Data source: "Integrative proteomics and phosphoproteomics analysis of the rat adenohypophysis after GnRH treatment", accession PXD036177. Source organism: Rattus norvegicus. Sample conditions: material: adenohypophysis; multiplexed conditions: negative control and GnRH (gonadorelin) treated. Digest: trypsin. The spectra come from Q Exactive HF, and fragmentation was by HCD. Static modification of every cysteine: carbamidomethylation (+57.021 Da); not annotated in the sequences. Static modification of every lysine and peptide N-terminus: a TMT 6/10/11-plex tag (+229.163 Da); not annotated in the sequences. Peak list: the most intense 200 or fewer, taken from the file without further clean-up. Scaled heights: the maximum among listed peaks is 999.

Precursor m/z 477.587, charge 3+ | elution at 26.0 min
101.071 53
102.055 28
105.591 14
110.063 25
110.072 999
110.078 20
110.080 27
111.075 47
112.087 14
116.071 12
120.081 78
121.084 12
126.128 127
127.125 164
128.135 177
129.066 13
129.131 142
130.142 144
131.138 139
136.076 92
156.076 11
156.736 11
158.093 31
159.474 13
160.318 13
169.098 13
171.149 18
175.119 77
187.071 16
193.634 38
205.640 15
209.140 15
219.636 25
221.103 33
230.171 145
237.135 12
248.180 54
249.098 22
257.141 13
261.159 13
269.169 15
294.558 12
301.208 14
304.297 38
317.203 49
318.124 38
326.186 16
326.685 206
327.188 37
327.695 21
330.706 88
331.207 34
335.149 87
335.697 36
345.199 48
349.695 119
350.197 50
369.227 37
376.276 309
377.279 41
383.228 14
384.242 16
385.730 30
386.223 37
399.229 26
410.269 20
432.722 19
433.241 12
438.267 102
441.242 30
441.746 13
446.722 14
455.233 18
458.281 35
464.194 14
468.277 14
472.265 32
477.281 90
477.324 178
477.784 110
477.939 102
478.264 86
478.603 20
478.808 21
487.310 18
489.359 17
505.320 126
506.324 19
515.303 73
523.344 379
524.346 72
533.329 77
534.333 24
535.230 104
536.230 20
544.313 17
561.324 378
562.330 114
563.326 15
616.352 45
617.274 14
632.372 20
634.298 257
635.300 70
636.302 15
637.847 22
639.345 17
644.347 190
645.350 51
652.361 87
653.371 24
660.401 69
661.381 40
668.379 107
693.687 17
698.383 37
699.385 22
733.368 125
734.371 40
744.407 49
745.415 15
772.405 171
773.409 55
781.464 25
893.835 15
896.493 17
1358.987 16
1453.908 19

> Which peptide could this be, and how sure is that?
SPFHVVAECR
Posterior probability: 0.99

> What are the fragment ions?
y1 175.119, y2 335.149, y3 464.194, y4 535.230, y5 634.298, y6 733.368, b1 317.203, b3 561.324, b4 698.383, b4 2+ 349.695, b5 2+ 399.229, y1-NH3 158.093, y2-NH3 318.124, y5-NH3 617.274, a3 533.329, HV-CO internal 209.140, HV internal 237.135, Imm-E 102.055, Imm-H 110.072, Imm-R-NH3 112.087, Imm-F 120.081, intact tag 230.171, reporter 126.128, reporter 127.125, reporter 128.135, reporter 129.131, reporter 130.142, reporter 131.138, Imm-H iso1 111.075, Imm-F iso1 121.084, b4 2+ iso1 350.197, a3 iso1 534.333, y4 iso1 536.230, b3 iso1 562.330, y5 iso1 635.300, y5 iso2 636.302, b4 iso1 699.385, y6 iso1 734.371

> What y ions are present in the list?
y1, y2, y3, y4, y5 and y6.

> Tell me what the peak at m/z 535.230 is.
m/z 535.230 is due to y4, that is, the last 4 residues (AECR), charge 1+.

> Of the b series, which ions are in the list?
b1, b3, b4 and b5.

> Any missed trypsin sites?
Count: 0.